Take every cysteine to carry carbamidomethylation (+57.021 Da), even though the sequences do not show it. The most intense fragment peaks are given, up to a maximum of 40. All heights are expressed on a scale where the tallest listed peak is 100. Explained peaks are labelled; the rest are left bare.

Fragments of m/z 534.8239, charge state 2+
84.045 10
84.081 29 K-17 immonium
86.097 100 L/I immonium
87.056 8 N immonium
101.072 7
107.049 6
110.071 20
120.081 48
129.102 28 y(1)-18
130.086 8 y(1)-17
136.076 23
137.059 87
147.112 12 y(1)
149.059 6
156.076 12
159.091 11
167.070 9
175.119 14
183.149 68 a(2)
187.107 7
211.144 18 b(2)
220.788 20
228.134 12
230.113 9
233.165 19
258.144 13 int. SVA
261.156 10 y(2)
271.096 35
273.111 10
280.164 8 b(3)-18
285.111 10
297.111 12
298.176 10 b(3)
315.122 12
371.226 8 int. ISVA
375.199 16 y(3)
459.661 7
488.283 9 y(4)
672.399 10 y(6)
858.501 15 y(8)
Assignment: PISVALLNNK (confidence 0.99)
Elemental formula: C48H85N13O14; Protein's organism: Plasmodium falciparum; Residues the ladder does not order: P1-I2, A5-L6

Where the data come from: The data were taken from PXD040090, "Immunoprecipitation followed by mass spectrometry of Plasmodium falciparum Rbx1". Biological source: Plasmodium falciparum 3D7. Interaction partners of the Plasmodium falciparum RING-box protein Rbx1 were identified by Myc-Trap immunoprecipitation from parasites episomally expressing myc-tagged PfRbx1. Wild type D10 parasites processed the same way served as the control, with three experiments each. Recorded for this sample: genotype: episomal PfRbx1-myc expression; treatment: Myc-Trap immunoprecipitation; extract: anti-Myc immunoprecipitate eluate. The digestion used trypsin. Fragmentation by HCD; spectra measured on Q Exactive HF.